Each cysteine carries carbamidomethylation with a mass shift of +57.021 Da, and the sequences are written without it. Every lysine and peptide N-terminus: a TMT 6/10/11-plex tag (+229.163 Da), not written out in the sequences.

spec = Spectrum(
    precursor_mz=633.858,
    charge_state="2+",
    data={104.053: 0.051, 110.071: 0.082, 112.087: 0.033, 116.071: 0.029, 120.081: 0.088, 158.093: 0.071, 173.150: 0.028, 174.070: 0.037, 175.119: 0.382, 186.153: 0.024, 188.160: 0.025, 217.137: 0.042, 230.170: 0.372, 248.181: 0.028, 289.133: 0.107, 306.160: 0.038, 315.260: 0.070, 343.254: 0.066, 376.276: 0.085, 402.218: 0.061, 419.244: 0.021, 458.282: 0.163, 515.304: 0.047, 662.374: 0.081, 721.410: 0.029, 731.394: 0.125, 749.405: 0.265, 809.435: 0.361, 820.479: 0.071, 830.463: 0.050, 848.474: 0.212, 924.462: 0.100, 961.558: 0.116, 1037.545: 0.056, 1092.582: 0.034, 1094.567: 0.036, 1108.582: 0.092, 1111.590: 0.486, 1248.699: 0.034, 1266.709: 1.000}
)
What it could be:
- LDGFSVLMR	0.99
Modified residues: only the fixed ones
Chemical formula: C54[13C]4H96N13[15N]O15S
Backbone bonds with an ion: 8 of 8
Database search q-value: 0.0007
Protein match: Hsp70-binding protein 1 (HSPBP1, Q9NZL4)
Location: 229-237
Species: Homo sapiens
Order taken from the database: none
Ion assignments:
1266.709 → p+
175.119 → y1+
230.170 → intact tag
809.435 → y7+
749.405 → b5+
848.474 → b6+
458.282 → b2+
731.394 → b5-H2O+
961.558 → b7+
289.133 → y2-NH3+
924.462 → y8+
120.081 → Imm-F
662.374 → b4+
820.479 → a6+
158.093 → y1-NH3+
315.260 → a1+
343.254 → b1+
402.218 → y3-NH3+
104.053 → Imm-M
830.463 → b6-H2O+
515.304 → b3+
306.160 → y2+
112.087 → Imm-R-NH3
721.410 → a5+
419.244 → y3+

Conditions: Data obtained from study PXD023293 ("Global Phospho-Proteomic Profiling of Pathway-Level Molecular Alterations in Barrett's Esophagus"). The sample originates from Homo sapiens. Conditions of this sample: material: esophageal biopsy; multiplexed: Barrett's esophagus, paired adjacent normal and non-Barrett's control biopsies. Protease: trypsin. Analysis was carried out on Q Exactive HF-X. The software merged each recognised isotope cluster into one peak at charge 1.